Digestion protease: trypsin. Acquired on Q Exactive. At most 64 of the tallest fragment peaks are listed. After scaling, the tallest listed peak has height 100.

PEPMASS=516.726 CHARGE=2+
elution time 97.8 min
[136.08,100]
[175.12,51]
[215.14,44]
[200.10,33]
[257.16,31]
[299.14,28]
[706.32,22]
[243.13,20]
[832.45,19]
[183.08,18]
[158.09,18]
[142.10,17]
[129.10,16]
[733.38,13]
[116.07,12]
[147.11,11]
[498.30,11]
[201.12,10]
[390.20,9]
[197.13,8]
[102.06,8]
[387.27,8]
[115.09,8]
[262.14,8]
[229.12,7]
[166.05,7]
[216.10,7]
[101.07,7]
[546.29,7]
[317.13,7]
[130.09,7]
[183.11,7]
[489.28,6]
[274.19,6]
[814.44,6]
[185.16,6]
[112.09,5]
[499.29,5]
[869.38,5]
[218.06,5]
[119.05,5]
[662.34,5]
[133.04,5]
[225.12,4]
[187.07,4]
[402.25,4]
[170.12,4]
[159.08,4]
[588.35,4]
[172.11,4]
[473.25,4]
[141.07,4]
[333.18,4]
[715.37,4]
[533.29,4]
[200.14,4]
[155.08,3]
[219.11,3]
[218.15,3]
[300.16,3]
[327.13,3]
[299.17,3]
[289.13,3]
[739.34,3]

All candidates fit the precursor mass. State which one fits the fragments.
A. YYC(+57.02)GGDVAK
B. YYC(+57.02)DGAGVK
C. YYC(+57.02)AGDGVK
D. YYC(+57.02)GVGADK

Option D. Matching the b and y ions to the spectrum gives 6 for A, 5 for B, 5 for C and 8 for D.

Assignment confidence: secure
Explained peaks: y1-H2O = 129.10, y1-NH3 = 130.09, C(cam) immonium = 133.04, Y immonium = 136.08, y1 = 147.11, y2 = 262.14, a2 = 299.14, int. C(+57.02)GV = 317.13, b2 = 327.13, y3 = 333.18, y4 = 390.20, y6 = 546.29, y7 = 706.32, y8 = 869.38